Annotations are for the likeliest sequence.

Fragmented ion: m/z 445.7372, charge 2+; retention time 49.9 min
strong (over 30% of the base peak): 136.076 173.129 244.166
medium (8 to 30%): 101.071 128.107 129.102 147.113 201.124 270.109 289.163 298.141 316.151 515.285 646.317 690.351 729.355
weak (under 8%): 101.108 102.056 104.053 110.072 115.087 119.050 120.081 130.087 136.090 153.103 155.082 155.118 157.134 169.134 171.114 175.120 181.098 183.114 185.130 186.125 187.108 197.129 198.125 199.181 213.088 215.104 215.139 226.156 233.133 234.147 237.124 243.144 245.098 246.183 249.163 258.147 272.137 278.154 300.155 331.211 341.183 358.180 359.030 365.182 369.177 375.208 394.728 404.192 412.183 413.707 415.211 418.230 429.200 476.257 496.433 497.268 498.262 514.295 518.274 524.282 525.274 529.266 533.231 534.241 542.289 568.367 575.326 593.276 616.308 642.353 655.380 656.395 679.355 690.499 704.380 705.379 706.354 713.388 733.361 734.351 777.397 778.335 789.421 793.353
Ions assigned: y1 +K (147.113); y2 +P (244.166); y3 +M (375.208); y4 +T (476.257); y5 +V (575.326); y6 +D (690.351); y7 +V (789.421); b2 +TV (201.124); b3 +D (316.151); y1-H2O (129.102); y1-NH3 (130.087); y2-H2O (226.156); y3-NH3 (358.180); b2-H2O (183.114); b3-H2O (298.141); b5-H2O (498.262); a2 (173.129); internal-VD-CO (187.108); internal-VD (215.104); immonium K (101.108); immonium M (104.053)
Rank 1: TVDVTMPK (confidence 0.99)
Mods: none
Chemical formula: C38H67N9O13S
Calculated monoisotopic mass: 889.4579 Da
Precursor mass error: +2.2 ppm
Matched intensity: 48%
Source protein: Serpin domain-containing protein (693100, A0A8R2QXL9)
Taxon: Bombyx mori
Measured neutral mass: 889.460 Da

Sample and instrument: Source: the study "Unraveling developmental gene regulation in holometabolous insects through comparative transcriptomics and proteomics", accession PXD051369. The sample under study is from Bombyx mori. The protease used was trypsin. These are HCD spectra acquired on Orbitrap Exploris 480.